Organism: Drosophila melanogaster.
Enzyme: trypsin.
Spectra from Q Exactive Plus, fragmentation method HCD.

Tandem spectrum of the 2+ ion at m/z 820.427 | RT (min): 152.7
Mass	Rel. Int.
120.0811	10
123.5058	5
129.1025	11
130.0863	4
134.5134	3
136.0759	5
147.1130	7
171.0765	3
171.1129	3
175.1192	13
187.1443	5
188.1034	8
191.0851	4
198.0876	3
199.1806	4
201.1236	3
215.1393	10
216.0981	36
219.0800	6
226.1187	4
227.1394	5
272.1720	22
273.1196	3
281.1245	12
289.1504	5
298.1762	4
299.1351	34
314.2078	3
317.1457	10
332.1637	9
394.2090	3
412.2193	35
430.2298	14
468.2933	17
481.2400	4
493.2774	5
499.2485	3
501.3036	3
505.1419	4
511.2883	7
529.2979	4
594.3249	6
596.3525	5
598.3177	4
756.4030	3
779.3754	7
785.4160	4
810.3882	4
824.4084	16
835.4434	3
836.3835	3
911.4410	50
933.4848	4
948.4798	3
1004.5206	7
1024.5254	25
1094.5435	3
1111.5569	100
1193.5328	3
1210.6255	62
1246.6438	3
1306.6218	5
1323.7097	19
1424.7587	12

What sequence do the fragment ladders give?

A neutral mass of 1638.839 Da follows from the precursor at m/z 820.427 with charge 2+.

Series: y; read from: C-terminus; start: water plus a proton (19.018):
y1 175.1192: +156.1014 = R
y2 272.1720: +97.0528 = P
y4 468.2933: +196.1213 = maybe P + V; order not shown
y5 596.3525: +128.0592 = Q
y6 824.4084: +228.0559 = C(+125.05)
y7 911.4410: +87.0326 = S
y8 1024.5254: +113.0844 = L/I
y9 1111.5569: +87.0315 = S
y10 1210.6255: +99.0686 = V
y11 1323.7097: +113.0842 = L/I
y12 1424.7587: +101.0490 = T
From the final y ion to the whole peptide (MH+): 215.09 = maybe N + T, or Q + S; order not shown

b series read N-terminus first; origin at a proton (1.007):
b2 216.0981: +215.0908 = maybe N + T, or Q + S; order not shown
b3 317.1457: +101.0476 = T
b4 430.2298: +113.0841 = L/I
b5 529.2979: +99.0681 = V

Combined: (215.0908 Da)TLVSLSC[Nethylmaleimide]Q(196.1213 Da)PR. These steps give only the mass of each gap. L is written for L/I.

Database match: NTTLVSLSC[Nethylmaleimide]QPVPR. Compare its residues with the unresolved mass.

215.0908: NT, 215.091 by calculation
196.1213: PV, 196.121 by calculation
Total: 1638.840 Da calculated, 1638.839 Da from the precursor.

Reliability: 0.99
Matched peaks: y1 175.12; y2 272.17; y4 468.29; y5 596.35; y6 824.41; y7 911.44; y8 1024.53; y9 1111.56; y10 1210.63; y11 1323.71; y12 1424.76; b2 216.10; b3 317.15; b4 430.23; b5 529.30; b2-H2O 198.09; b3-H2O 299.14; b4-H2O 412.22; b5-H2O 511.29; b6-H2O 598.32; a2 188.10; a3 289.15; a5 501.30; int. TL-CO 187.14; int. SL 201.12; int. TL 215.14; int. QP 226.12; int. TLV 314.21